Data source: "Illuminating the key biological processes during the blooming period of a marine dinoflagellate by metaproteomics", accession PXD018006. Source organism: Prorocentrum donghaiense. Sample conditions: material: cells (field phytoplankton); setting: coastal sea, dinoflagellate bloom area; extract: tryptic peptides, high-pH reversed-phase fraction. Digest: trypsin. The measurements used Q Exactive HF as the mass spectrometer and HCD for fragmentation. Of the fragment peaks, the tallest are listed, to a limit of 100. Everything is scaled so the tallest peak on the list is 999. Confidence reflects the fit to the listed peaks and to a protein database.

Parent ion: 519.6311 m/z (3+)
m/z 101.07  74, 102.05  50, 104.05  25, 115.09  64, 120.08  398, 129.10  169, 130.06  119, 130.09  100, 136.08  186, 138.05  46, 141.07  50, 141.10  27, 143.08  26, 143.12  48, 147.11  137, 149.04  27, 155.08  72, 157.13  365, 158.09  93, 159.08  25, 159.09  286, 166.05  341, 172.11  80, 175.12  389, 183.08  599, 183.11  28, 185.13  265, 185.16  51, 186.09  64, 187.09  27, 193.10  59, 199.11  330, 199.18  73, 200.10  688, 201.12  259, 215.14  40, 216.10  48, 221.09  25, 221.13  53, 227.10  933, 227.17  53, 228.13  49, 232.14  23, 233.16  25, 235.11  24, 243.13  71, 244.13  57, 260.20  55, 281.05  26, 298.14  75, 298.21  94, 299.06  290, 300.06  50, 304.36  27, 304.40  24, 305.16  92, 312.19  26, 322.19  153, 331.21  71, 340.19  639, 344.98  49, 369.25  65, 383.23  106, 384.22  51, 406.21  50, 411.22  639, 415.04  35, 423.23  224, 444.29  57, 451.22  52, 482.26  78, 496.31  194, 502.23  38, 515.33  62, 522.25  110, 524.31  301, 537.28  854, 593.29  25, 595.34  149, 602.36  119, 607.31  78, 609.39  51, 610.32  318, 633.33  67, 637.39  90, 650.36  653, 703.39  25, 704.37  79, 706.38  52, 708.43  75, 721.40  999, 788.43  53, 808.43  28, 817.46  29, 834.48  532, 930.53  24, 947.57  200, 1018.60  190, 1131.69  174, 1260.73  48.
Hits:
  AQPELAILAINTFR: 99%
PTMs: none
Chemical formula: C71H117N19O20
Error: -0.5 ppm
Explained intensity: 72%
Bond coverage: 12 of 13
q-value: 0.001
Protein: Clathrin/coatomer adaptor adaptin-like N-terminal domain-containing protein (PCOR1329_LOCUS1868, A0ABN9PH44)
Residues: 85-98
What each peak is:
721.40  y6
227.10  internal PE
537.28  y4
200.10  b2
650.36  y5
340.19  internal PEL
411.22  internal PELA
183.08  b2-NH3
834.48  y7
120.08  immonium F
175.12  y1
157.13  internal LA-CO
199.11  internal PE-CO
610.32  b6
524.31  internal PELAI
185.13  internal LA
423.23  y3
947.57  y8
1018.60  y9
1131.69  y10
322.19  y2
522.25  b5-NH3
298.21  internal LAI
158.09  y1-NH3
305.16  y2-NH3
637.39  internal PELAIL
172.11  a2
704.37  y6-NH3
101.07  immonium Q
199.18  internal IL-CO
243.13  internal EL
633.33  y5-NH3
369.25  internal AILA
227.17  internal IL
706.38  b7-NH3
102.05  immonium E
406.21  y3-NH3
228.13  internal IN
1260.73  y11
216.10  internal NT
215.14  internal EL-CO
817.46  y7-NH3
703.39  y6-H2O
593.29  b6-NH3
930.53  y8-NH3